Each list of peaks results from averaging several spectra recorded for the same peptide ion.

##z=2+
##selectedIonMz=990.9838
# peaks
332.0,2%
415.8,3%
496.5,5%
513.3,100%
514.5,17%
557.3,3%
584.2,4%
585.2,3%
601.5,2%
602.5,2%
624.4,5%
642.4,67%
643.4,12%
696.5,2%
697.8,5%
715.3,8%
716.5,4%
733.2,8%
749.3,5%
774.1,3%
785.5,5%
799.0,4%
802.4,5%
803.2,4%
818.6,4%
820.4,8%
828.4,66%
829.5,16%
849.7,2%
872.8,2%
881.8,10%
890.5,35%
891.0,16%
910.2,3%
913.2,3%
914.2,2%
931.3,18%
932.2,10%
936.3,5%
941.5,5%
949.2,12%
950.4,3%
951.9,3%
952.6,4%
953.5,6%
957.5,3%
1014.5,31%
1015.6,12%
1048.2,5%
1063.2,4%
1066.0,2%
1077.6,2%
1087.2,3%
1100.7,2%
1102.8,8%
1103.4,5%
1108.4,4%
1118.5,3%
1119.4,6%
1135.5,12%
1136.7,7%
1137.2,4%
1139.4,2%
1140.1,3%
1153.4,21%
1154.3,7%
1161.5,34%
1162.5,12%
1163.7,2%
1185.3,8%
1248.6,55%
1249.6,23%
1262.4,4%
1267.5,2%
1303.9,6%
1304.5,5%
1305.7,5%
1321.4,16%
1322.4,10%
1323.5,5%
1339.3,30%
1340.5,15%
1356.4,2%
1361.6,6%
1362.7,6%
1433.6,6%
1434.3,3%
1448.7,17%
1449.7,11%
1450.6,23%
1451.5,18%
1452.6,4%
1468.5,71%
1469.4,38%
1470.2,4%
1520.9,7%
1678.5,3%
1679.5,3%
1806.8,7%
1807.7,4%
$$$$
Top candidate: SNPYASLSFWWEPLQR
Match probability: 99%
Runners-up: none
Modifications: none | Calculated monoisotopic mass: 1979.9530 Da | From protein: Probable pyridoxamine 5'-phosphate oxidase (SPAC1093.02, Q9UTQ1) | Order not fixed by the main ion series: S1-N2, P3-A5, P13-Q15
Labelled peaks: {"513.3": "y_4", "624.4": "y_5-H2O", "642.4": "y_5", "643.4": "y_5 isotope", "715.3": "b_7-H2O", "733.2": "b_7", "802.4": "b_8-H2O", "820.4": "b_8", "828.4": "y_6", "829.5": "y_6 isotope", "890.5": "y_14 2+", "1014.5": "y_7", "1015.6": "y_7 isotope", "1135.5": "b_10-H2O", "1136.7": "b_10-H2O isotope", "1153.4": "b_10", "1154.3": "b_10 isotope", "1161.5": "y_8", "1162.5": "y_8 isotope", "1248.6": "y_9", "1249.6": "y_9 isotope", "1361.6": "y_10", "1362.7": "y_10 isotope", "1448.7": "y_11", "1449.7": "y_11 isotope", "1450.6": "b_12-H2O", "1451.5": "b_12-H2O isotope", "1468.5": "b_12", "1469.4": "b_12 isotope", "1806.8": "b_15", "1807.7": "b_15 isotope"}

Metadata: Sample source (organism): Schizosaccharomyces pombe. The fragmentation method was CID. Expect fragment mass errors of up to 0.5 m/z.